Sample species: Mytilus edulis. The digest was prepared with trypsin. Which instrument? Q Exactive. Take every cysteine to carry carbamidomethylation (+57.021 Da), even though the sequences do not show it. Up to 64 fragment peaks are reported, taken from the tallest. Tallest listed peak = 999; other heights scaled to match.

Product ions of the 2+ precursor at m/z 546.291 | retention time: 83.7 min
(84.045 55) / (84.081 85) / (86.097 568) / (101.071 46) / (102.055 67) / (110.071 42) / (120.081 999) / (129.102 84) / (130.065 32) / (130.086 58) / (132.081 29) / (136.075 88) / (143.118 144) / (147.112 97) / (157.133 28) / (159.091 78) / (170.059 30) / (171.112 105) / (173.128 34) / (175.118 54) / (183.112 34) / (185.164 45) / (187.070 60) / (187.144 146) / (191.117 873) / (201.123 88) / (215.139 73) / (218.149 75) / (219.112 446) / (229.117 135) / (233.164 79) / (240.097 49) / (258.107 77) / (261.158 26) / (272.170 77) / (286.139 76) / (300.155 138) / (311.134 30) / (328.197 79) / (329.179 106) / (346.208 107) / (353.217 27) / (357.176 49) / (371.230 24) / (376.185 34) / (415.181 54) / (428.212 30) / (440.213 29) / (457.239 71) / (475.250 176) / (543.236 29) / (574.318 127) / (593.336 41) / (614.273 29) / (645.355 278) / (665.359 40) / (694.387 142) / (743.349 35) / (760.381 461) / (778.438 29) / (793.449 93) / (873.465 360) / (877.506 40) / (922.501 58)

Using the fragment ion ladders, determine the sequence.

The precursor is at m/z 546.291, its charge is 2+, and its neutral mass is 1090.567 Da.

Reading the y ions from the C-terminus, with water plus a proton (19.018) as the start:
y1 147.112: +128.094 = K
y2 218.149: +71.037 = A
y3 346.208: +128.059 = Q
y4 475.250: +129.042 = E
y5 574.318: +99.068 = V
y6 645.355: +71.037 = A
y7 760.381: +115.026 = D
y8 873.465: +113.084 = L/I
Delta (MH+ - last y): 218.11 = a gap that could be A + F

From these steps alone: (218.11 Da)LDAVEQAK. Leu and Ile weigh the same, so both are written L.

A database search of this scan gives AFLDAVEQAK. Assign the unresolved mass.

Gap 218.11 -> AF (218.106)
Calculated mass 1090.566 Da; observed 1090.567 Da.

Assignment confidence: 99%
Peak labels: 120.08 immonium F | 191.12 a2 | 86.10 immonium L/I | 760.38 y7 | 219.11 b2 | 873.47 y8 | 645.36 y6 | 475.25 y4 | 143.12 int. AV-CO | 300.16 int. LDA | 229.12 int. LD | 574.32 y5 | 346.21 y3 | 329.18 y3-NH3 | 171.11 int. AV | 147.11 y1 | 201.12 y2-NH3 | 84.08 immonium K-NH3 | 129.10 y1-H2O | 233.16 int. FL-CO | 328.20 y3-H2O | 258.11 int. EQ | 286.14 int. DAV | 218.15 y2 | 457.24 y4-H2O | 102.06 immonium E | 187.07 int. DA | 130.09 y1-NH3 | 84.05 immonium E-H2O | 415.18 int. DAVE | 240.10 int. EQ-H2O | 357.18 int. VEQ | 101.07 immonium Q | 743.35 y7-NH3 | 376.19 int. FLD | 428.21 int. AVEQ | 261.16 int. FL